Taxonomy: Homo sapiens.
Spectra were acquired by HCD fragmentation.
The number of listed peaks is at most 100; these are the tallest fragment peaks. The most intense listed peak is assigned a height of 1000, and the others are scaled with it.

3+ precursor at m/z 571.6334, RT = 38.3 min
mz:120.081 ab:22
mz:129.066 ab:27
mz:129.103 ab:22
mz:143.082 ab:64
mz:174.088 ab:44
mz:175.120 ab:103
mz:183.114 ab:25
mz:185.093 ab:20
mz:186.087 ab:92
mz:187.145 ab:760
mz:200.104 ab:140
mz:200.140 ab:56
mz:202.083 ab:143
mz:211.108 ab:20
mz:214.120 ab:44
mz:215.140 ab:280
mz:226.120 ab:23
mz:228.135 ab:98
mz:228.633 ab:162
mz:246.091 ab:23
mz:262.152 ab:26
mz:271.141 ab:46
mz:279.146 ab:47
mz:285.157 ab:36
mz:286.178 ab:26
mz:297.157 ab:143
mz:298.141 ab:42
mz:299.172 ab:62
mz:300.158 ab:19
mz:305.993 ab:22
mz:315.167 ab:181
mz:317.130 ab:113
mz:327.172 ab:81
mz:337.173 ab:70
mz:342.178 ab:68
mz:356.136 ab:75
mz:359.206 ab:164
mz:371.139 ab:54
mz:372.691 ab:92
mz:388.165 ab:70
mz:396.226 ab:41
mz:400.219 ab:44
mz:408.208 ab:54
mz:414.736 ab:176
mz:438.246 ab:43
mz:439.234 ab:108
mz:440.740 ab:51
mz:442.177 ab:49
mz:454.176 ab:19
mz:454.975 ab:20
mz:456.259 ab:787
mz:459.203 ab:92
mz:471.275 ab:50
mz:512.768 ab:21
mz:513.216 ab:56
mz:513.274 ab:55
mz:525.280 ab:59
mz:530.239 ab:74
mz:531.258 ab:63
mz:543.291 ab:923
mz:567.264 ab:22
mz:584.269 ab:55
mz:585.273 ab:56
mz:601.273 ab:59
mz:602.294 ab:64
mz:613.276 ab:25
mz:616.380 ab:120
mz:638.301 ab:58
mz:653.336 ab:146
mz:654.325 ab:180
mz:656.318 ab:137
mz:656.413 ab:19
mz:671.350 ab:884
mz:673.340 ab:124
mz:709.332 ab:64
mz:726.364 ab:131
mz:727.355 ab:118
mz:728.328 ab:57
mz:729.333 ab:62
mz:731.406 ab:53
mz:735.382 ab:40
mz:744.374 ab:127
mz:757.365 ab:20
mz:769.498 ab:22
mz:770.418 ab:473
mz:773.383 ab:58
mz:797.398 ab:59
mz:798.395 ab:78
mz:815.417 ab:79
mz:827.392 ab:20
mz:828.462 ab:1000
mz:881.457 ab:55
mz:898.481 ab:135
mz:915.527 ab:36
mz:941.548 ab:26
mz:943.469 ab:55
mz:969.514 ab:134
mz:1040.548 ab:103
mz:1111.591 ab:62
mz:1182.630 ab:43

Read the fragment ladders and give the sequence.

Since the precursor at m/z 571.6334 has charge 3+, its neutral mass is 1711.878 Da.

Beginning at water plus a proton (19.018), read the y ions from the C-terminus:
y1 175.120: +156.102 = R
y2 262.152: +87.032 = S
y3 359.206: +97.054 = P
y4 456.259: +97.053 = P
y5 543.291: +87.032 = S
y6 671.350: +128.059 = Q
y7 770.418: +99.068 = V
y8 898.481: +128.063 = Q
y9 969.514: +71.033 = A
y10 1040.548: +71.034 = A
y11 1111.591: +71.043 = A
y12 1182.630: +71.039 = A
MH+ exceeds the last y ion by 530.26, corresponding to residues not identified by this step

With a proton (1.007) as the starting point, the b ladder from the N-terminus reads:
b2 215.140: +214.133 = perhaps L/I + T (order unknown)
b3 286.178: +71.038 = A
b4 400.219: +114.041 = N
b5 531.258: +131.039 = M
b6 602.294: +71.036 = A
b7 673.340: +71.046 = A
b8 744.374: +71.034 = A
b9 815.417: +71.043 = A
b10 943.469: +128.052 = Q

Partial sequence: {214.133}ANMAAAAQVQSPPSR.

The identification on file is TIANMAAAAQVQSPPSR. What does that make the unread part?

214.133 = TI (calculated 214.132)
The peptide's calculated mass is 1711.868 Da.

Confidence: 0.99
Labelled peaks: 143.082 -> int(AA), 175.120 -> y1, 185.093 -> int(SP), 186.087 -> int(AN), 187.145 -> a2, 200.104 -> int(AQ), 200.140 -> int(QV-CO), 214.120 -> int(AAA), 215.140 -> b2, 228.135 -> int(QV), 228.633 -> y4++, 246.091 -> int(NM), 262.152 -> y2, 271.141 -> int(AAQ), 285.157 -> int(AAAA), 286.178 -> b3, 297.157 -> int(VQS-H2O), 299.172 -> int(IAN), 315.167 -> int(VQS), 317.130 -> int(ANM), 327.172 -> y6-H2O++, 342.178 -> y3-NH3, 359.206 -> y3, 388.165 -> int(ANMA), 400.219 -> b4, 438.246 -> y4-H2O, 439.234 -> y4-NH3, 440.740 -> y8-H2O++, 456.259 -> y4, 525.280 -> y5-H2O, 531.258 -> b5, 543.291 -> y5, 585.273 -> b6-NH3, 602.294 -> b6, 653.336 -> y6-H2O, 654.325 -> y6-NH3, 671.350 -> y6, 673.340 -> b7, 726.364 -> b8-H2O, 727.355 -> b8-NH3, 744.374 -> b8, 770.418 -> y7, 797.398 -> b9-H2O, 815.417 -> b9, 881.457 -> y8-NH3, 898.481 -> y8, 943.469 -> b10, 969.514 -> y9, 1040.548 -> y10, 1111.591 -> y11, 1182.630 -> y12